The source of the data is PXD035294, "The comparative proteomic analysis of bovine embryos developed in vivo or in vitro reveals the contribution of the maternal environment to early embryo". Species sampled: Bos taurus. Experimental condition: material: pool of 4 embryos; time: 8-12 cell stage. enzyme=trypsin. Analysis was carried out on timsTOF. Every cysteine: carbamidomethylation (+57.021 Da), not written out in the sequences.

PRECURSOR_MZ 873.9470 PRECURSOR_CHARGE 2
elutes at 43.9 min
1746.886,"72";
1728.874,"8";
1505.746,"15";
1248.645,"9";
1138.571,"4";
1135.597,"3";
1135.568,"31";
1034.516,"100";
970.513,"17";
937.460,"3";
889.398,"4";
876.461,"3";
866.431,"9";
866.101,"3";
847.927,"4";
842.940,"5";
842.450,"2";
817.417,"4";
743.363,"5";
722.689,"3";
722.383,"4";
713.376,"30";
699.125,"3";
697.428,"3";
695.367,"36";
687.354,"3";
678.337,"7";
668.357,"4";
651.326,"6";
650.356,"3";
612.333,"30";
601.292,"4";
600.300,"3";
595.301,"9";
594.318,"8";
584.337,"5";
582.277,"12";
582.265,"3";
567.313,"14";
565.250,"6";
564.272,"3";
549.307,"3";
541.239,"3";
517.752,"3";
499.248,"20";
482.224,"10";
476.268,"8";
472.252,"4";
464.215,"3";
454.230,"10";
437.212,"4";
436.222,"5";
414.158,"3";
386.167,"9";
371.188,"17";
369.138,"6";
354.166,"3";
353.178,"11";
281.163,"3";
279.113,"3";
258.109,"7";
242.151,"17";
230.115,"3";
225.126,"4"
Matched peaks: 225.13: b2-NH3+, 230.12: int(QE-CO), 242.15: b2+, 258.11: int(QE), 353.18: b3-H2O+, 354.17: b3-NH3+, 371.19: b3+, 386.17: int(QEQ), 476.27: y4+, 482.22: b4-NH3+, 499.25: b4+, 584.34: a5+, 594.32: b5-H2O+, 595.30: b5-NH3+, 612.33: b5+, 695.37: b6-H2O+, 713.38: b6+, 722.38: y6+, 817.42: y14++, 937.46: y8+, 970.51: y9-CH4SO+, 1034.52: y9+, 1135.57: y10+, 1248.65: y11+, 1505.75: y13+, 1746.89: prec+
Best hit: IQEQLTPSQM[Oxidation]VSLEK [0.99]
Formula: C74H127N19O27S | Mass error: -4.3 ppm | Matched intensity: 73% | Protein match: Transcription factor A, mitochondrial (TFAM, Q0II87) | Residues: 117-131 | Taxon: Bos taurus | Precursor neutral mass: 1745.879 Da | Residues the ladder does not order: S8-Q9, M10-V11, S12-K15